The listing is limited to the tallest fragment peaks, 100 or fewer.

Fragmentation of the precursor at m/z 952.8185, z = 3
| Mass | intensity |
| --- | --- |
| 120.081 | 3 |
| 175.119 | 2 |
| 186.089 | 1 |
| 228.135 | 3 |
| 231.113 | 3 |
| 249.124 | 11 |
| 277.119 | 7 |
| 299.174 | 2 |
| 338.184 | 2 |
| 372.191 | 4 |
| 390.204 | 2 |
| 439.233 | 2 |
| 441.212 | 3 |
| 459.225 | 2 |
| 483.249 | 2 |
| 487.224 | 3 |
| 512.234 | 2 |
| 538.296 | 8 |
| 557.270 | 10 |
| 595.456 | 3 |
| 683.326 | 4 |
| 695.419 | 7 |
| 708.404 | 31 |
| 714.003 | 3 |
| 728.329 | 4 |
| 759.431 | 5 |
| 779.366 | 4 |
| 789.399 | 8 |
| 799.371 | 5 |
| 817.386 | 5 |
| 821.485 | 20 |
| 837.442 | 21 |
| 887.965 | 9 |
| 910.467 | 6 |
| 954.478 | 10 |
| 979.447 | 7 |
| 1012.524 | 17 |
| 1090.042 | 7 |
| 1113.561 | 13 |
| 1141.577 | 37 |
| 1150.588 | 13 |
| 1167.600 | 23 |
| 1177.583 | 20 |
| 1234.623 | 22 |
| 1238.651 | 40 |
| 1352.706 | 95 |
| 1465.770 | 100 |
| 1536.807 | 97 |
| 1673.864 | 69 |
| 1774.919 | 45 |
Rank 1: EFLNASTATFTHALNAW(diox)QLGLSIYR [90%]
Formula: C130H194N34O39 | Calculated mass: 2855.4242 Da | Precursor mass error: +3.3 ppm | Intensity explained: 80% | Backbone bonds with an ion: 15 of 24 | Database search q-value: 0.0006 | Residues whose order the peaks leave open: E1-F2, N4-A5, S6-F10, W17-Q18, G20-L21, S22-I23
Peak labels: 120.08 [Imm-F], 175.12 [y1], 228.14 [internal-LN], 249.12 [a2], 277.12 [b2], 338.18 [y2], 372.19 [b3-H2O], 390.20 [b3], 487.22 [b4-NH3], 538.30 [y4], 557.27 [b5-H2O], 708.40 [y6], 817.39 [b8-NH3], 821.49 [y7], 837.44 [y14++], 887.97 [y15++], 1141.58 [y20++], 1150.59 [y9-NH3], 1167.60 [y9], 1238.65 [y10], 1352.71 [y11], 1465.77 [y12], 1536.81 [y13], 1673.86 [y14], 1774.92 [y15]

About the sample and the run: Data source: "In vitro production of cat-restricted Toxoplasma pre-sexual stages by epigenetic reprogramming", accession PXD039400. The study's record names Homo sapiens and Toxoplasma gondii RH. Recorded for this sample: strain: RH AP2XII-1 mAID / AP2XI-2 mAID; material: infected human foreskin fibroblast cells; genotype: AP2XII-1 and AP2XI-2 conditional double knockdown (auxin-inducible degron); treatment: indole-3-acetic acid (AP2 depletion); time: 48 h; medium: DMEM with 10% fetal bovine serum. For digestion, trypsin was used. Run on Q Exactive HF.